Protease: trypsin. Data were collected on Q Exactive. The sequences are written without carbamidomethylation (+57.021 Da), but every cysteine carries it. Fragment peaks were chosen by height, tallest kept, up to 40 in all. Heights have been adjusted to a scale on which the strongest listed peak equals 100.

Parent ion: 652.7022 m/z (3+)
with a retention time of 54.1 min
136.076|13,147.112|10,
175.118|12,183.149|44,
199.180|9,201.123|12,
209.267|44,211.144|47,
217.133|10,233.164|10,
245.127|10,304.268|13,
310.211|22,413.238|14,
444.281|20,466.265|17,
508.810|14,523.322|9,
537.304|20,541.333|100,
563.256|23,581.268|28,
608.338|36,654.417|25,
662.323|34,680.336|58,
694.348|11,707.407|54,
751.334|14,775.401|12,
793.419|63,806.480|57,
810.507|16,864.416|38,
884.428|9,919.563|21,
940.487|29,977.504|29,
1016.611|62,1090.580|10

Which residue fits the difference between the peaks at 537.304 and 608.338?
Here the gap is 71.034, a match for alanine (A) with its residue mass of 71.037.

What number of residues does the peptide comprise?
Number of residues: 19.

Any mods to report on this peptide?
No, none.

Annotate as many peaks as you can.
147.112 = y1 | 183.149 = int PL-CO | 201.123 = y2-NH3 | 211.144 = int PL | 217.133 = int FP-CO | 245.127 = int FP | 310.211 = int PLV | 466.265 = y4 | 508.810 = y10 2+ | 537.304 = y5 | 563.256 = b6-H2O | 581.268 = b6 | 608.338 = y6 | 662.323 = b7-H2O | 680.336 = b7 | 707.407 = y7 | 775.401 = b8-H2O | 793.419 = b8 | 806.480 = y8 | 919.563 = y9 | 940.487 = b9 | 1016.611 = y10

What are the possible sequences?
#1 VHGDATVLFPLVVAATFAK (prob. 0.99)

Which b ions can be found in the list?
b6, b7, b8 and b9.

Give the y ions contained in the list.
y1, y4, y5, y6, y7, y8, y9 and y10.